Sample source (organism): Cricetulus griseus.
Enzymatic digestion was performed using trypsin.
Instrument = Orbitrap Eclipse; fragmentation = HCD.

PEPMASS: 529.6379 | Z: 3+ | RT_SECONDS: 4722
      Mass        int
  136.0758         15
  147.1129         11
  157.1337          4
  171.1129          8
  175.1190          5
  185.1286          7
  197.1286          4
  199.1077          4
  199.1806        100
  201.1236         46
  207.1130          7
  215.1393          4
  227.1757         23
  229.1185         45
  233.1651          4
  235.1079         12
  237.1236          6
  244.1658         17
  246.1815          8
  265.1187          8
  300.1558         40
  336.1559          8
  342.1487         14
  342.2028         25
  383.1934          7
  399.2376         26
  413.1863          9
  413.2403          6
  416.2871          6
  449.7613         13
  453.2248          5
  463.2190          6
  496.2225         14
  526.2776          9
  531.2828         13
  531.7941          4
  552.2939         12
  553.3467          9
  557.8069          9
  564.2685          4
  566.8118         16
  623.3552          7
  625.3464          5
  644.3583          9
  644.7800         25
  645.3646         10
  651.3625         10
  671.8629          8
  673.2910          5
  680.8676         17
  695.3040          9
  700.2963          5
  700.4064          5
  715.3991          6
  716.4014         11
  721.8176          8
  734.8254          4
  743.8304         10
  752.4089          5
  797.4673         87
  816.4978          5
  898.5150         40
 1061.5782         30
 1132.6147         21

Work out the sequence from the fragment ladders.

The precursor ion at m/z 529.6379 carries charge 3+, so its neutral mass is 1585.892 Da.

y ladder, read from the C-terminal end, beginning with water plus a proton (19.018):
y1 147.1129: +128.0951 = K
y2 246.1815: +99.0686 = V
y4 416.2871: +170.1056 = possibly A + V, or G + L/I (order not shown)
y5 553.3467: +137.0596 = H
y7 797.4673: +244.1206 = possibly F + P, or L/I + M (order not shown)
y8 898.5150: +101.0477 = T
y9 1061.5782: +163.0632 = Y
y10 1132.6147: +71.0365 = A
Going from the last y ion to the whole peptide (MH+): 454.28 = a gap of unknown composition

Reading the b ions from the N-terminus, with a proton (1.007) as the start:
b2 227.1757: +226.1684 = perhaps L/I + L/I
b3 342.2028: +115.0271 = D

The complement of y 1132.6147 lies 113.09 from b 342.2028: L/I

Reading, N- to C-terminus: (226.1684 Da)DLAYT(244.1206 Da)H(170.1056 Da)VK (unresolved stretches are given as masses). L stands for leucine or isoleucine, which have the same mass.

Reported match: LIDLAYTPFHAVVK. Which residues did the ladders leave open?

The gap of 226.1684 is LI, calculated 226.168.
The gap of 244.1206 is PF, calculated 244.121.
The gap of 170.1056 is AV, calculated 170.106.
Peptide mass: 1585.887 Da (calculated).

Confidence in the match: 99%
Explained peaks:
199.1806 a2
797.4673 y7
201.1236 int(ID-CO)
229.1185 int(ID)
300.1558 int(DLA)
898.5150 y8
1061.5782 y9
399.2376 y7++
342.2028 b3
227.1757 b2
1132.6147 y10
680.8676 y12++
566.8118 y10++
136.0758 Imm-Y
449.7613 y8++
235.1079 int(AY)
552.2939 int(PFHAV)
147.1129 y1
651.3625 int(PFHAVV)
553.3467 y5
557.8069 y10-H2O++
265.1187 int(YT)
671.8629 y12-H2O++
336.1559 int(AYT)
171.1129 int(AV)
246.1815 y2
207.1130 int(AY-CO)
623.3552 y11++
185.1286 int(LA)
463.2190 int(DLAY)
416.2871 y4
413.2403 int(IDLA)
237.1236 int(YT-CO)
453.2248 int(PFHA)
157.1337 int(LA-CO)
199.1077 int(TP)